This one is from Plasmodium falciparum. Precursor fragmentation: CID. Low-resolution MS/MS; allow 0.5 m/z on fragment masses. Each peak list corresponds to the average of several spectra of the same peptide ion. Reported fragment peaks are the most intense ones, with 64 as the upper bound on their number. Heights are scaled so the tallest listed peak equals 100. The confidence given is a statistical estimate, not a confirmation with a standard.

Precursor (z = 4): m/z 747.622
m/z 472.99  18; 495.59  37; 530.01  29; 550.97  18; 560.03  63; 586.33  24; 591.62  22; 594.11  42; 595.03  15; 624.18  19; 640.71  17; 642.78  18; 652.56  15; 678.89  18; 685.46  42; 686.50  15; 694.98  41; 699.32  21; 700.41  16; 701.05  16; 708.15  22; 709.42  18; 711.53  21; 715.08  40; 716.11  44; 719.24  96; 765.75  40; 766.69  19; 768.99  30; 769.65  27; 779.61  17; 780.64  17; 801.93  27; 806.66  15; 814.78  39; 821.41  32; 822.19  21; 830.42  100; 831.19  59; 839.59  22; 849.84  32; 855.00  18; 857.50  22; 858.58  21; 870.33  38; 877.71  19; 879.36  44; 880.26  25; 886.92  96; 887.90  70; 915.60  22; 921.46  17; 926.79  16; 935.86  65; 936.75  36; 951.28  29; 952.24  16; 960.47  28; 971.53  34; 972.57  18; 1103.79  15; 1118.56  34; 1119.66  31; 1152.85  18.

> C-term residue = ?
Residue: lysine (K).

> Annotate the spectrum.
779.61	y6
495.59	y8^2
814.78	y13^2
879.36	y14^2
935.86	y15^2
586.33	b5
685.46	b6
857.50	b8
971.53	b9
1118.56	b10
560.03	b10^2
708.15	y12-H3PO4^2
951.28	b17-H3PO4^2
686.50	b6 isotope
972.57	b9 isotope
1119.66	b10 isotope

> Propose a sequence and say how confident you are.
DNDKIVGDNFLEDLDKS[Phospho]PIDKLLYK, very strong, 99%

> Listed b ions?
b5, b6, b8, b9 and b10.

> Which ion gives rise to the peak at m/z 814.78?
The m/z 814.78 peak is y13^2, meaning the last 13 residues (DLDKSPIDKLLYK), charge 2+.

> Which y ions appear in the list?
y6, y8, y13, y14 and y15.